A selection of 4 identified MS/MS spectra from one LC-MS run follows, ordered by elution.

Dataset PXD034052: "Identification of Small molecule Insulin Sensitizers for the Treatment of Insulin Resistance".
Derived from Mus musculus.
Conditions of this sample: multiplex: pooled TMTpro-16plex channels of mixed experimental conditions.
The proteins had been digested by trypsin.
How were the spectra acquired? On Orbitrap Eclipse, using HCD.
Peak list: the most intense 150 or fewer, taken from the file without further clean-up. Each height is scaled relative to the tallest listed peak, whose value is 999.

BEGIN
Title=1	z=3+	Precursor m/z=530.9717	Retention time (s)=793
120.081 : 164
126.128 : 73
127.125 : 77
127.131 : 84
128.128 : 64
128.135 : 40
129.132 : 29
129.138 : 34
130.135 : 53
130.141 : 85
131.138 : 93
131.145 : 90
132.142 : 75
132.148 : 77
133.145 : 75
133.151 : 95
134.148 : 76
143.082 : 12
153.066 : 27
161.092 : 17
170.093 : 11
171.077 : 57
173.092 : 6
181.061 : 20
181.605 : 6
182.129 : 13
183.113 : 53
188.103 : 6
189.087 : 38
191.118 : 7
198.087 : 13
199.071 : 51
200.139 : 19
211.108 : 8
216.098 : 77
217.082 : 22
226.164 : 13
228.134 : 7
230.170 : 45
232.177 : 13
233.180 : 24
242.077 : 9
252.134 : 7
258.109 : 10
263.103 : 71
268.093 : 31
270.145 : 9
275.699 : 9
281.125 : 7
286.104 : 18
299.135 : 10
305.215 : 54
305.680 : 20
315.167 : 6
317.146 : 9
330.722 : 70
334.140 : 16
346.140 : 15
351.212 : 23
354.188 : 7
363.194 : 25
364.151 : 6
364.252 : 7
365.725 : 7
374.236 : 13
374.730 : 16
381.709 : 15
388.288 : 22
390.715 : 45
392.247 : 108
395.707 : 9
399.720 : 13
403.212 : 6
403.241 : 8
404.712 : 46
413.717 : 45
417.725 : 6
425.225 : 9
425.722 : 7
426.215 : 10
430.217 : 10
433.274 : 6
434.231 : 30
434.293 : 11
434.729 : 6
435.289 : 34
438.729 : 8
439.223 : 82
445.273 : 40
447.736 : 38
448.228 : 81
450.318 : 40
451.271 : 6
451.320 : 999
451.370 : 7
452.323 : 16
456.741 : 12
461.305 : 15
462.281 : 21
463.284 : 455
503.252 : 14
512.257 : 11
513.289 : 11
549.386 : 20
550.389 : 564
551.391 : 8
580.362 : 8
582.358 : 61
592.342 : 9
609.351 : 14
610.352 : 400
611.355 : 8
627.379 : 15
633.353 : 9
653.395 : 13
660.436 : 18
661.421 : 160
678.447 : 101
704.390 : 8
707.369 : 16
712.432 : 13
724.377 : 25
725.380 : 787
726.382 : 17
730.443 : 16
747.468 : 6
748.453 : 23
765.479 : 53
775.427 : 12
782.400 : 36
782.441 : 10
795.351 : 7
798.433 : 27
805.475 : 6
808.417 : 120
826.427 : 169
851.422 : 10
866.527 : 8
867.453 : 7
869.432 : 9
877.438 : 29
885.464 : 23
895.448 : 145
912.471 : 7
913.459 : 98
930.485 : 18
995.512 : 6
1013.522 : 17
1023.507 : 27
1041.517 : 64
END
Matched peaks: [(451.320, "y1"), (226.164, "y1(2+)"), (550.389, "y2"), (275.699, "y2(2+)"), (678.447, "y3"), (765.479, "y4"), (866.527, "y5"), (392.247, "b1"), (463.284, "b2"), (610.352, "b3"), (725.380, "b4"), (826.427, "b5"), (913.459, "b6"), (1041.517, "b7"), (434.293, "y1-17"), (660.436, "y3-18"), (661.421, "y3-17"), (747.468, "y4-18"), (748.453, "y4-17"), (374.236, "y4-18(2+)"), (374.730, "y4-17(2+)"), (445.273, "b2-18"), (592.342, "b3-18"), (707.369, "b4-18"), (808.417, "b5-18"), (895.448, "b6-18"), (1023.507, "b7-18"), (364.252, "a1"), (435.289, "a2"), (582.358, "a3"), (798.433, "a5"), (885.464, "a6"), (1013.522, "a7"), (161.092, "internal TS-28"), (171.077, "internal TS-18"), (188.103, "internal SQ-28"), (189.087, "internal TS"), (198.087, "internal SQ-18"), (199.071, "internal DT-18"), (200.139, "internal QV-28"), (216.098, "internal SQ"), (217.082, "internal DT"), (228.134, "internal QV"), (263.103, "internal FD"), (299.135, "internal TSQ-18"), (315.167, "internal SQV"), (317.146, "internal TSQ"), (334.140, "internal AFD"), (346.140, "internal FDT-18"), (364.151, "internal FDT"), (120.081, "imm. F"), (305.215, "intact tag"), (126.128, "reporter ion"), (127.125, "reporter ion"), (127.131, "reporter ion"), (128.128, "reporter ion"), (128.135, "reporter ion"), (129.132, "reporter ion"), (129.138, "reporter ion"), (130.135, "reporter ion"), (130.141, "reporter ion"), (131.138, "reporter ion"), (131.145, "reporter ion"), (132.142, "reporter ion"), (132.148, "reporter ion"), (133.145, "reporter ion"), (133.151, "reporter ion"), (134.148, "reporter ion"), (452.323, "y1 M+1"), (551.391, "y2 M+1"), (611.355, "b3 M+1"), (726.382, "b4 M+1")]
Proposed peptide: (+304.21)-SAFDTSQVK(+304.21) (99%)
Calculated monoisotopic mass: 1589.8910 Da
Intensity explained: 82%
Species: Mus musculus

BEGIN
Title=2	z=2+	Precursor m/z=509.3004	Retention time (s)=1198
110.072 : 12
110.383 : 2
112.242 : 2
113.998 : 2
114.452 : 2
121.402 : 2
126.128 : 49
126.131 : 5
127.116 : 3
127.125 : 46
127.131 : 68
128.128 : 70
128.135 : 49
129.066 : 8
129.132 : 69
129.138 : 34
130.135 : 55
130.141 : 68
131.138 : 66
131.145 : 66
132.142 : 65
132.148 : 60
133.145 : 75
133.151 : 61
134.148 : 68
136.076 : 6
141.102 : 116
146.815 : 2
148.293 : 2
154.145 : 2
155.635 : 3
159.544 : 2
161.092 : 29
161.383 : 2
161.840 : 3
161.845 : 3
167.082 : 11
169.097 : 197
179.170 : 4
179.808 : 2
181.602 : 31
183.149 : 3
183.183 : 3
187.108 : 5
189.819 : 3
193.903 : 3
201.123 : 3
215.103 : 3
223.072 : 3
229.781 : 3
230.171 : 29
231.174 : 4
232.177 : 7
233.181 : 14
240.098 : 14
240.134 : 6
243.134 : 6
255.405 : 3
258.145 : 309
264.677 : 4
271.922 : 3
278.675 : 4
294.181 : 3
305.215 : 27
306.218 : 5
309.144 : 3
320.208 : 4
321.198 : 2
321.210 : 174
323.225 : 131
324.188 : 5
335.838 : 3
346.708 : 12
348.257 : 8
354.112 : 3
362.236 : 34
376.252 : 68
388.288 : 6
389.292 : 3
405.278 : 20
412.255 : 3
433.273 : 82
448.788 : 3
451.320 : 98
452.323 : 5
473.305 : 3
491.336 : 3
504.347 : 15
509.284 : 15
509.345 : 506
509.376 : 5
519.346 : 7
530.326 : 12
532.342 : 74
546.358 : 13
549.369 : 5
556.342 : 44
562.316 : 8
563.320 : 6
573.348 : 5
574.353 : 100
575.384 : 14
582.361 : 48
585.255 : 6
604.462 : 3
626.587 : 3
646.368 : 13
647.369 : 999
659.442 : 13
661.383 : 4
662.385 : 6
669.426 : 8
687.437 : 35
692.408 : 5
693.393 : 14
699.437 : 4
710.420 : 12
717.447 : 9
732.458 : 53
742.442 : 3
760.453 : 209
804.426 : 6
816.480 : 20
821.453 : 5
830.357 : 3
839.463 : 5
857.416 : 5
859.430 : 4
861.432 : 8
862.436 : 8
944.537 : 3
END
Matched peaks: [(161.092, "y2"), (258.145, "y3"), (362.236, "b1"), (433.273, "b2"), (532.342, "b3"), (647.369, "b4"), (760.453, "b5"), (240.134, "y3-18"), (742.442, "b5-18"), (405.278, "a2"), (504.347, "a3"), (732.458, "a5"), (141.102, "internal PA-28"), (169.097, "internal PA"), (187.108, "internal VD-28"), (215.103, "internal VD"), (305.215, "intact tag"), (126.128, "reporter ion"), (126.131, "reporter ion"), (127.125, "reporter ion"), (127.131, "reporter ion"), (128.128, "reporter ion"), (128.135, "reporter ion"), (129.132, "reporter ion"), (129.138, "reporter ion"), (130.135, "reporter ion"), (130.141, "reporter ion"), (131.138, "reporter ion"), (131.145, "reporter ion"), (132.142, "reporter ion"), (132.148, "reporter ion"), (133.145, "reporter ion"), (133.151, "reporter ion"), (134.148, "reporter ion"), (306.218, "intact tag M+1")]
Proposed peptide: (+304.21)-GAVDIPAA (99%)
Calculated monoisotopic mass: 1016.5827 Da
Intensity explained: 64%
Species: Mus musculus

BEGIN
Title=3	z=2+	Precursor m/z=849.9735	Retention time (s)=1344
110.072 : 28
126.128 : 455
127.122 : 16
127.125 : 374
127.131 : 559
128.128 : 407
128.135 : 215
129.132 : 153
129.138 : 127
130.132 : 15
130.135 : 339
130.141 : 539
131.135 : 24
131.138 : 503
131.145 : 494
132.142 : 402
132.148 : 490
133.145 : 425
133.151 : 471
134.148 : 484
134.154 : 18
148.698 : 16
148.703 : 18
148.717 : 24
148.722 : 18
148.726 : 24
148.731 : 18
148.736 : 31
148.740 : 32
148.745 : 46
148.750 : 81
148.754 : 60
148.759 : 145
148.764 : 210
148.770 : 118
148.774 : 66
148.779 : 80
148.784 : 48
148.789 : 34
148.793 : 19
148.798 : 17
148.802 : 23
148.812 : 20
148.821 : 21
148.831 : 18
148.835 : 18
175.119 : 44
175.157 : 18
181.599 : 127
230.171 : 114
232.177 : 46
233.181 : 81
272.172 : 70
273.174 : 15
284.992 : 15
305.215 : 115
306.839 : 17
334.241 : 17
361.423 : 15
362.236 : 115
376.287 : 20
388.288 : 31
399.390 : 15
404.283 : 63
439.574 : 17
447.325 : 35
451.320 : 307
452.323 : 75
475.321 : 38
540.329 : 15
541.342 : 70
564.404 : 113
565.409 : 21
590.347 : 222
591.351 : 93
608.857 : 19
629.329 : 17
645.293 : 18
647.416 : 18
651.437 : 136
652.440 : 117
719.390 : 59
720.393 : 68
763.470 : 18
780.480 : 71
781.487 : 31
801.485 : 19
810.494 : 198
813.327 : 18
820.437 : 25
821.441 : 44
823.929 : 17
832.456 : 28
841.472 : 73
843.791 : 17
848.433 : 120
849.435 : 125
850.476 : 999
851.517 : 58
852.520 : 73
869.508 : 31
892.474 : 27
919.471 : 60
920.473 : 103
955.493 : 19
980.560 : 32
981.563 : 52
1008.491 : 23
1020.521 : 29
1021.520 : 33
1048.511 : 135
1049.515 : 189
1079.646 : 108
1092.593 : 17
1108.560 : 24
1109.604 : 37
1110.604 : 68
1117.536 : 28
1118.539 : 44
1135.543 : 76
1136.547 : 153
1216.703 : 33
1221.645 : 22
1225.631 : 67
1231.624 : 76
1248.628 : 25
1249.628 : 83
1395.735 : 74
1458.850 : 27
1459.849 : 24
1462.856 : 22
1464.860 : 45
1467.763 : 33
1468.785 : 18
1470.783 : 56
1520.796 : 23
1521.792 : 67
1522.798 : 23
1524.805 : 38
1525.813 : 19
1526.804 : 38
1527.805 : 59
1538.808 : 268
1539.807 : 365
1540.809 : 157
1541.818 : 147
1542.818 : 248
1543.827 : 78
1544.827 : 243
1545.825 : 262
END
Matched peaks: [(451.320, "y1"), (564.404, "y2"), (651.437, "y3"), (780.480, "y4"), (980.560, "y6"), (1109.604, "y7"), (362.236, "b1"), (475.321, "b2"), (590.347, "b3"), (719.390, "b4"), (919.471, "b6"), (1048.511, "b7"), (1135.543, "b8"), (1248.628, "b9"), (1117.536, "b8-18"), (334.241, "a1"), (447.325, "a2"), (1020.521, "a7"), (305.215, "intact tag"), (126.128, "reporter ion"), (127.122, "reporter ion"), (127.125, "reporter ion"), (127.131, "reporter ion"), (128.128, "reporter ion"), (128.135, "reporter ion"), (129.132, "reporter ion"), (129.138, "reporter ion"), (130.132, "reporter ion"), (130.135, "reporter ion"), (130.141, "reporter ion"), (131.135, "reporter ion"), (131.138, "reporter ion"), (131.145, "reporter ion"), (132.142, "reporter ion"), (132.148, "reporter ion"), (133.145, "reporter ion"), (133.151, "reporter ion"), (134.148, "reporter ion"), (134.154, "reporter ion"), (452.323, "y1 M+1"), (565.409, "y2 M+1"), (591.351, "b3 M+1"), (652.440, "y3 M+1"), (781.487, "y4 M+1"), (1021.520, "a7 M+1")]
Proposed peptide: (+304.21)-GLDEEAESLK(+304.21) (99%)
Calculated monoisotopic mass: 1697.9333 Da
Intensity explained: 53%
Species: Mus musculus

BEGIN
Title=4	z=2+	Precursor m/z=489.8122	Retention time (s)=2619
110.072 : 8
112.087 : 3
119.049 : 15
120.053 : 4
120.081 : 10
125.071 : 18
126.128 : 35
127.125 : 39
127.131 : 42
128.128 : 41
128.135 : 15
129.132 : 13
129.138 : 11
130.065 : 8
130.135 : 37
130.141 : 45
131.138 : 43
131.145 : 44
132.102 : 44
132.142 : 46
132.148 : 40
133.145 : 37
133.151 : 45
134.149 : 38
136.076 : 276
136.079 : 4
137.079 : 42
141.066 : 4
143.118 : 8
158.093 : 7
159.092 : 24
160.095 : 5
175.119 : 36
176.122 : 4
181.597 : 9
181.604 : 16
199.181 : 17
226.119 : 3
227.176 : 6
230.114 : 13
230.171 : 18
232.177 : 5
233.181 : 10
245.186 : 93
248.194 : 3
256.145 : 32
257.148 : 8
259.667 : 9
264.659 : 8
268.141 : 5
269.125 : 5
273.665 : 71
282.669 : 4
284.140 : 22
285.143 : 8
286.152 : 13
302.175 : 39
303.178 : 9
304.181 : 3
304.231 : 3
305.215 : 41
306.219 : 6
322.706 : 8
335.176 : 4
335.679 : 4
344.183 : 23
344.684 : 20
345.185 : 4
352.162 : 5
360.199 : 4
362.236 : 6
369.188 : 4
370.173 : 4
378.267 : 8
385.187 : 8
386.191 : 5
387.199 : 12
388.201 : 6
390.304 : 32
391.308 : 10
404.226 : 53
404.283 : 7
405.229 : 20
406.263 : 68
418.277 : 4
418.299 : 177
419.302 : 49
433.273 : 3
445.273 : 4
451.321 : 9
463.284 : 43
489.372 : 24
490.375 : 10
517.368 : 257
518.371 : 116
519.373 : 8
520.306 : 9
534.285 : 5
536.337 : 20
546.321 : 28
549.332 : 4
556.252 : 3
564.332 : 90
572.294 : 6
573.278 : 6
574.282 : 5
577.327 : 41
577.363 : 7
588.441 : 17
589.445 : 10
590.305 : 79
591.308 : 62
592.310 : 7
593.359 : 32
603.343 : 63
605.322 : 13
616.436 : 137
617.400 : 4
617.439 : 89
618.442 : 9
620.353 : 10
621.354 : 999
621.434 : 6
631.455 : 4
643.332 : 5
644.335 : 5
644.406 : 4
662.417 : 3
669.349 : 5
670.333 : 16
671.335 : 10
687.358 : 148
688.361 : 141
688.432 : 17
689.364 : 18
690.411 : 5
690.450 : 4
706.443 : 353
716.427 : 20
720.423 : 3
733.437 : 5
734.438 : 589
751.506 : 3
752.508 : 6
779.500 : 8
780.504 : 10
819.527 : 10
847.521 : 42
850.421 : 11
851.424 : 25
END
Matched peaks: [(245.186, "y2"), (406.263, "b1"), (463.284, "b2"), (564.332, "b3"), (621.354, "b4"), (734.438, "b5"), (847.521, "b6"), (227.176, "y2-18"), (445.273, "b2-18"), (546.321, "b3-18"), (603.343, "b4-18"), (716.427, "b5-18"), (378.267, "a1"), (536.337, "a3"), (593.359, "a4"), (706.443, "a5"), (819.527, "a6"), (305.215, "intact tag"), (126.128, "reporter ion"), (127.125, "reporter ion"), (127.131, "reporter ion"), (128.128, "reporter ion"), (128.135, "reporter ion"), (129.132, "reporter ion"), (129.138, "reporter ion"), (130.135, "reporter ion"), (130.141, "reporter ion"), (131.138, "reporter ion"), (131.145, "reporter ion"), (132.142, "reporter ion"), (132.148, "reporter ion"), (133.145, "reporter ion"), (133.151, "reporter ion"), (134.149, "reporter ion"), (306.219, "intact tag M+1")]
Proposed peptide: (+304.21)-TGTGLLL (99%)
Calculated monoisotopic mass: 977.6082 Da
Intensity explained: 53%
Species: Mus musculus